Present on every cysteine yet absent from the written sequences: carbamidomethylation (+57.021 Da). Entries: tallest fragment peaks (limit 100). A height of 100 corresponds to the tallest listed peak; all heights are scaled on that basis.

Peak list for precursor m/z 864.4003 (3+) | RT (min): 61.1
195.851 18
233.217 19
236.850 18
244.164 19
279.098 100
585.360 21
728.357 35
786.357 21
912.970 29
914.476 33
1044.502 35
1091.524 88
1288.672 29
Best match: YDMPEMSEVITSFFGGGNEQKPK - possible
Labelled peaks: 244.164 [y2], 279.098 [b2], 912.970 [y17 2+], 914.476 [y9], 1044.502 [y10-NH3], 1091.524 [y20 2+]

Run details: Taxonomy: Nezara viridula. Recorded for this sample: material: salivary glands; sex and stage: mature female; extract: soluble protein extract, trypsin digest. Protease: trypsin. The measurements were made on Q Exactive Plus.